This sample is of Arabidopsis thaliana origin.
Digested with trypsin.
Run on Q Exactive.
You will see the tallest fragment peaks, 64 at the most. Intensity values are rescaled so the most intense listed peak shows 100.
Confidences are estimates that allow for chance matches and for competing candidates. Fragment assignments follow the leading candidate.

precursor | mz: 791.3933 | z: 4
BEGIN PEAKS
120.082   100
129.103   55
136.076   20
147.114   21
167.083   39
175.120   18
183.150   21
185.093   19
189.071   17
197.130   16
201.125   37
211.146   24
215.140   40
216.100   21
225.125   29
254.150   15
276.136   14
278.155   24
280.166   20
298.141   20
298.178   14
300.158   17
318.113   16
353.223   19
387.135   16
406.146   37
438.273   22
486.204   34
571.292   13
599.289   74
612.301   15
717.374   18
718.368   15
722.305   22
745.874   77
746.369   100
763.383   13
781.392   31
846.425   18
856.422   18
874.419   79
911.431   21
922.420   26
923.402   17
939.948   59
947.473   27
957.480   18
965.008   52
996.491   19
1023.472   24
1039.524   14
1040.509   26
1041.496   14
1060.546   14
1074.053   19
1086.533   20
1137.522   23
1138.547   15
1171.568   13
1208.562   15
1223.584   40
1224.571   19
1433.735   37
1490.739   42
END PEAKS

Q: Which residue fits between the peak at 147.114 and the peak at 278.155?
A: The separation is 131.041, consistent with methionine (M) at residue mass 131.040.

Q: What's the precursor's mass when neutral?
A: 3161.544 Da, found by subtracting 1.00728 from the m/z and multiplying the difference by 4.

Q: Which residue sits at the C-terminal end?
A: K = lysine.

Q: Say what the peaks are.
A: 120.082 F immonium, 129.103 y1-H2O, 136.076 Y immonium, 147.114 y1, 167.083 PS-H2O internal, 185.093 PS internal, 189.071 GM internal, 201.125 SL internal, 276.136 FQ internal, 278.155 y2, 280.166 PSL-H2O internal, 298.141 EAP internal, 298.178 PSL internal, 318.113 GME internal, 387.135 b3, 486.204 b4, 571.292 a5, 599.289 b5, 612.301 y10²⁺, 718.368 a6, 745.874 y13²⁺, 746.369 b6, 781.392 y14²⁺, 846.425 a7, 856.422 y7, 874.419 b7, 911.431 y16²⁺, 939.948 y17²⁺, 957.480 y8, 996.491 y18²⁺, 1040.509 b9-H2O, 1086.533 y9, 1223.584 y10, 1490.739 y13

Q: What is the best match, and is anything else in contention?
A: C[Carbamidomethyl]PEVLFQPSLIGMEAPGIHETTYNSIMK [99%]

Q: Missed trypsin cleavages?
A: No site was missed.

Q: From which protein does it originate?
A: Actin-7 (ACT7, P53492), residues 259 to 286.

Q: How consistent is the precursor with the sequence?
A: We calculate m/z 791.3882, so the error is +6.5 ppm.

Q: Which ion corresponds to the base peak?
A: m/z 120.082 is assigned as F immonium, that is, the immonium ion of phenylalanine.